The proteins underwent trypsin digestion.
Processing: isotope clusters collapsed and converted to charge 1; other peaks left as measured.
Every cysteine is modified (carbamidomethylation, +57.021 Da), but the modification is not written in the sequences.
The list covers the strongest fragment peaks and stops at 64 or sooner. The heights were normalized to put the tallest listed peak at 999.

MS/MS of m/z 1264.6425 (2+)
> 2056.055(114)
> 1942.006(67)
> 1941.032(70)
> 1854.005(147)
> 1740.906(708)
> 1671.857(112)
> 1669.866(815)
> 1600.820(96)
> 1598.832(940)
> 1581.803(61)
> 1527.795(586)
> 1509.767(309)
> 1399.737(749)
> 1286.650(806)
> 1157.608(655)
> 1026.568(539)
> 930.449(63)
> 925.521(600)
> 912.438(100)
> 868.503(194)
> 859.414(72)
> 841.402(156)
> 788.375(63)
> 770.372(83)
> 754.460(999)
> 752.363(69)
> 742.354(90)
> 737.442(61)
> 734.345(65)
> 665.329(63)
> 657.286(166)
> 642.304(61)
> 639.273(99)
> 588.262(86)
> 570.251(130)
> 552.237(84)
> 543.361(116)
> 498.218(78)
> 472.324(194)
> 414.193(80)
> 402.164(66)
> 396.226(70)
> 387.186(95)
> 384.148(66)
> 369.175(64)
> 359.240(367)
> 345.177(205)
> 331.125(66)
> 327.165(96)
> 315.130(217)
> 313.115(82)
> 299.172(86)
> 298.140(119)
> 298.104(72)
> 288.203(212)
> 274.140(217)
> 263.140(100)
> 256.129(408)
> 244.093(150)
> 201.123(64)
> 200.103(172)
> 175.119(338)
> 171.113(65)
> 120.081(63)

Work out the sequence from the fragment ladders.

At charge 2+, a precursor m/z of 1264.6425 gives a neutral mass of 2527.270 Da.

y ladder as read from the C-terminus, with water plus a proton (19.018) as the base:
y1 175.119: +156.101 = R
y2 288.203: +113.084 = L/I
y3 359.240: +71.037 = A
y4 472.324: +113.084 = L/I
y5 543.361: +71.037 = A
y7 754.460: +211.099 = perhaps N + P (order unknown)
y8 868.503: +114.043 = N
y9 925.521: +57.018 = G
y10 1026.568: +101.047 = T
y11 1157.608: +131.040 = M
y12 1286.650: +129.042 = E
y13 1399.737: +113.087 = L/I
y14 1527.795: +128.058 = Q
y15 1598.832: +71.037 = A
y16 1669.866: +71.034 = A
y17 1740.906: +71.040 = A
y18 1854.005: +113.099 = L/I
y19 1941.032: +87.027 = S
y20 2056.055: +115.023 = D
Gap between the last y ion and the whole peptide (MH+): 472.22 = a gap of unknown composition

b series, N-terminal residue first, counted from a proton (1.007):
b ion 274.140: +273.133 = perhaps C(+57.02) + L/I (order unknown)
b ion 345.177: +71.037 = A
b ion 588.262: +243.085 = perhaps D + Q, or E + N, or G + W (order unknown)
b ion 788.375: +200.113 = perhaps L/I + S, or T + V (order unknown)
b ion 859.414: +71.039 = A
b ion 930.449: +71.035 = A

Joining the ladders at b 345.177 and y 2056.055: 128.05 = Q

So far the sequence reads (273.133 Da)AQDSLAAAQLEMTGN(211.099 Da)ALALR, with masses in place of the unread parts. L stands for leucine or isoleucine, which have the same mass.

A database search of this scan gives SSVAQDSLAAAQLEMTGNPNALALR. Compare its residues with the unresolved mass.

- SSV: calculated 273.132, observed 273.133
- PN: calculated 211.096, observed 211.099
The whole peptide comes to 2527.270 Da, against 2527.270 measured.

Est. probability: 99%
Peak assignments:
- y7, 754.460
- y15, 1598.832
- y16, 1669.866
- y12, 1286.650
- y13, 1399.737
- y17, 1740.906
- y11, 1157.608
- y9, 925.521
- y14, 1527.795
- y10, 1026.568
- b3-H2O, 256.129
- y3, 359.240
- y1, 175.119
- b3, 274.140
- int AQD, 315.130
- y2, 288.203
- b4, 345.177
- y8, 868.503
- y4, 472.324
- int AQ, 200.103
- b7-H2O, 657.286
- b9-H2O, 841.402
- int QD, 244.093
- y18, 1854.005
- b6-H2O, 570.251
- y5, 543.361
- y20, 2056.055
- b10-H2O, 912.438
- b4-H2O, 327.165
- int DSLA, 387.186
- int VAQ, 299.172
- b6, 588.262
- b8-H2O, 770.372
- int QDS-H2O, 313.115
- b9, 859.414
- y19, 1941.032
- int PNAL, 396.226
- int QDS, 331.125
- int AQDS, 402.164
- int VA, 171.113
- int SL, 201.123
- b8, 788.375
- b10, 930.449
- y15-NH3, 1581.803